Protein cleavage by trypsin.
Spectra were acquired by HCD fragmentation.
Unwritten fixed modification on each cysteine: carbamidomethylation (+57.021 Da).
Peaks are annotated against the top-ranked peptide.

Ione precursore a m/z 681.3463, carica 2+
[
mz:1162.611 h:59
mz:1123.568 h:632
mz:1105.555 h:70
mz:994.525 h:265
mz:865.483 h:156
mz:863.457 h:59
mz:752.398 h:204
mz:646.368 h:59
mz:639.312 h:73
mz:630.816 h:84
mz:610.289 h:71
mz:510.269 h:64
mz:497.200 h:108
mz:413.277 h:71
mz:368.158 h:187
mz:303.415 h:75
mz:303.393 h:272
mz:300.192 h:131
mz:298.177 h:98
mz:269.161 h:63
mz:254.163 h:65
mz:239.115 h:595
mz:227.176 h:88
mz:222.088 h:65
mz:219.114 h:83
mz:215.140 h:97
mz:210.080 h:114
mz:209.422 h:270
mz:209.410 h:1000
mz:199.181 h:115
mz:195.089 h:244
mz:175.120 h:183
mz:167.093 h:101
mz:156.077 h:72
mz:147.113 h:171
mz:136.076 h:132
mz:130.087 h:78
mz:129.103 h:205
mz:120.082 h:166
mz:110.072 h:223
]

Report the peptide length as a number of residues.
11 amino acid residues.

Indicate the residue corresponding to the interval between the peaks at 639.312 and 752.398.
The residue mass of leucine or isoleucine (L/I) is 113.084, which matches the gap of 113.086.

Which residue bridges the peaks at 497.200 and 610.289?
The interval measures 113.089 and matches leucine or isoleucine (L/I), residue mass 113.084.

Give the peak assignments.
- y1, 175.12
- y4, 510.27
- y5, 639.31
- y6, 752.40
- y7, 865.48
- y8, 994.53
- y9, 1123.57
- y10++, 630.82
- b2, 239.12
- b3, 368.16
- b4, 497.20
- b5, 610.29
- y9-H2O, 1105.56
- II-CO internal, 199.18
- II internal, 227.18
- immonium H, 110.07
- immonium F, 120.08

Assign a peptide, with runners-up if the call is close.
THEEIIEFSTR
Chance of being right: 90%
Competing matches: none

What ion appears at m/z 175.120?
m/z 175.120, ion y1, the last residue (R), charge 1+.